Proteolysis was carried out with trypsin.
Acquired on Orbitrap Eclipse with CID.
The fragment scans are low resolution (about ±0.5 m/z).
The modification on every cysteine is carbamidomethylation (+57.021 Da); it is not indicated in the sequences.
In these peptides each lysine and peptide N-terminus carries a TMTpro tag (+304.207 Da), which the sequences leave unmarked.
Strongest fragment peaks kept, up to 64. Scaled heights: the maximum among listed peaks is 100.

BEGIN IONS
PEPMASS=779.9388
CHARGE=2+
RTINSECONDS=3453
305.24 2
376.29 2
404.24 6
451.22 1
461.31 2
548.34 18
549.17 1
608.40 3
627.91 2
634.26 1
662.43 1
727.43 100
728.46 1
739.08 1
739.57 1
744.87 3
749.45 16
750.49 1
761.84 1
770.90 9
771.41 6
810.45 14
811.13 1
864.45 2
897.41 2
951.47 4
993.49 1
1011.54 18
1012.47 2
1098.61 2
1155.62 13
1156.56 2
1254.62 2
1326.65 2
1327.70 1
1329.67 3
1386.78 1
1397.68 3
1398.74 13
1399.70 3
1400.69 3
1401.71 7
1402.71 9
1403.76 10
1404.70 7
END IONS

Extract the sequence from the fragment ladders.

For precursor m/z 779.9388 and charge 2+: neutral mass 1557.863 Da.

The y ions, taken from the C-terminus, build up from water plus a proton (19.018):
y2 548.34: +529.32 = a gap (could be K(+304.21) + P, in either order)
y3 662.43: +114.09 = N
y4 749.45: +87.02 = S
y5 864.45: +115.00 = D
y6 951.47: +87.02 = S
y8 1155.62: +204.15 = a gap (could be F + G, or G + M(+15.99), in either order)
What remains between the final y ion and the whole peptide (MH+)? 403.25 = V with the terminal +304.21

The b series is read from the N-terminus and starts from a proton (1.007):
b1 404.24: +403.23 = V with the terminal +304.21
b2 461.31: +57.07 = G
b3 608.40: +147.09 = F
b5 810.45: +202.05 = a gap (could be A + M, or D + S, or T + T, in either order)
b6 897.41: +86.96 = S
b7 1011.54: +114.13 = N
Interval from the last b ion to the full peptide (MH+ less H2O): 529.32 = a gap (could be K(+304.21) + P, in either order)

Putting the steps together: VGFSDSN[529.32 Da]. This is not a full sequence.

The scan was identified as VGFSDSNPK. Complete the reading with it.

529.32 Da is PK(+304.21), whose residues add up to 529.355.
The whole peptide comes to 1557.865 Da, against 1557.863 measured.

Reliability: secure, 99%
Fragment annotation:
1011.54 → b7
548.34 → y2
749.45 → y4
810.45 → b5
1155.62 → y8
770.90 → precursor-H2O++
404.24 → b1
951.47 → y6
608.40 → b3
897.41 → b6
1012.47 → b7 iso1
864.45 → y5
376.29 → a1
1156.56 → y8 iso1
461.31 → b2
993.49 → b7-H2O
750.49 → y4 iso1
662.43 → y3
549.17 → y2 iso1